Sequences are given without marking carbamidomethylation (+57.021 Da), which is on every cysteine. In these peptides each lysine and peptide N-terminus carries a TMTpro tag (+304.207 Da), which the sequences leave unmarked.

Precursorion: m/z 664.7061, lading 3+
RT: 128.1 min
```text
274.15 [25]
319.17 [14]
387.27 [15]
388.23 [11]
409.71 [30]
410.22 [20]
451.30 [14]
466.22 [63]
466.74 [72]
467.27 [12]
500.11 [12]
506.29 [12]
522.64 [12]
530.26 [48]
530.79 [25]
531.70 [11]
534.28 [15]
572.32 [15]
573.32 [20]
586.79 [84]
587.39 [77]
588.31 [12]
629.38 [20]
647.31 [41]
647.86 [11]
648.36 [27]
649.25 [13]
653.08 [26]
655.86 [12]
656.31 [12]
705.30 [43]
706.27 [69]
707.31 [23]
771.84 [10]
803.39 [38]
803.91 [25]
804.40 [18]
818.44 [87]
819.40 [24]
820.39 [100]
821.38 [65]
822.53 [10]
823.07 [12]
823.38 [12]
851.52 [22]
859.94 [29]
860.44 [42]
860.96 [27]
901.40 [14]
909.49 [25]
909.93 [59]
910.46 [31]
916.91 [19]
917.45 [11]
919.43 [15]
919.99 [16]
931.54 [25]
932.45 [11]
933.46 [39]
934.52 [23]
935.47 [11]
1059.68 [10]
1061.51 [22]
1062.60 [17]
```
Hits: {"EAEALLQLNGDFLVR": "99%"}
Monoisotopic mass: 1991.1012 Da
Error: -2.4 ppm
Matched intensity: 49%
Bonds covered: 10 of 14
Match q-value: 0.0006
Precursor neutral mass: 1991.096 Da
Order not shown by the fragments: E1-A4, G10-D11
Explained peaks:
274.15: y2+
387.27: y3+
534.28: y4+
706.27: y6+
820.39: y7+
933.46: y8+
1061.51: y9+
705.30: b4+
818.44: b5+
931.54: b6+
530.26: b7++
586.79: b8++
803.39: b12++
860.44: b13++
909.93: b14++
707.31: y6+ isotope
819.40: b5+ isotope
821.38: y7+ isotope
932.45: b6+ isotope
934.52: y8+ isotope
1062.60: y9+ isotope

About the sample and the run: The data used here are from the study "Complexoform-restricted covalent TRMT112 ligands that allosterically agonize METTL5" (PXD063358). Biological source: Homo sapiens. Sample details: strain: Ramos; material: cells; extract: streptavidin enrichment of probe-labelled proteins (protein-directed ABPP); method: TMT multiplex, MS3, Orbitrap; multiplexed conditions: DMSO or competitors FWG-1A, FWG-1B, FWG-2A, FWG-2B (50 µM, 3 h) followed by alkyne probes FWG-3A, FWG-3B, FWG-4A, FWG-4B (10 µM, 1 h); fraction: 07. Digestion protease: trypsin. Fragmentation mode: CID. Fragment tolerance: 0.5 m/z.